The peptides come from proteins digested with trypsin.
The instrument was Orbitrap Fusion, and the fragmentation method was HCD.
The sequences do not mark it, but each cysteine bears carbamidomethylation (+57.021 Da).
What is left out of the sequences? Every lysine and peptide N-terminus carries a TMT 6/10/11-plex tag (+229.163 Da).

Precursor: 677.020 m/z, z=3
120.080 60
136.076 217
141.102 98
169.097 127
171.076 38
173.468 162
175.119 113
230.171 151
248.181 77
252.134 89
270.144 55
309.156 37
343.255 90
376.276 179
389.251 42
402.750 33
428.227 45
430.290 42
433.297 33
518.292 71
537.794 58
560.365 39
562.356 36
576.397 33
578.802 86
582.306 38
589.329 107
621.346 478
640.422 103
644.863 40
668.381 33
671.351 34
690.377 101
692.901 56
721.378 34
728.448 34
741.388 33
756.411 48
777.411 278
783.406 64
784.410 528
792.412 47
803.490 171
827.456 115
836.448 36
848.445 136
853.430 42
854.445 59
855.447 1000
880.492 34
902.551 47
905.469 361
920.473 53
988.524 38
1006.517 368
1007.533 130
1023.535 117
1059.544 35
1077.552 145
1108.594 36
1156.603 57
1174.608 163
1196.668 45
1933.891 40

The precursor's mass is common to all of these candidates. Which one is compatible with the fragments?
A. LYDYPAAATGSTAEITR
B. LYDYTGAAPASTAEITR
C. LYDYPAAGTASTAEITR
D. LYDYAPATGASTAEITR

Option D. Match counts for b and y ions: 12 for A, 10 for B, 13 for C and 16 for D.

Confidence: almost certain, 99%
Fragment assignments: 855.45 [b5]; 784.41 [b4]; 621.35 [b3]; 1006.52 [y10]; 905.47 [y9]; 777.41 [y7]; 136.08 [imm Y]; 1174.61 [y12]; 230.17 [cleaved tag]; 1077.55 [y11]; 848.45 [y8]; 169.10 [int(AP)]; 1023.54 [b7]; 827.46 [a5]; 175.12 [y1]; 589.33 [y5]; 690.38 [y6]; 141.10 [int(AP-CO)]; 343.26 [b1]; 252.13 [int(PAT-H2O)]; 578.80 [y12-H2O++]; 518.29 [y4]; 1156.60 [y12-H2O]; 270.14 [int(PAT)]; 756.41 [a4]; 389.25 [y3]; 1059.54 [y11-H2O]; 671.35 [precursor-NH3+++]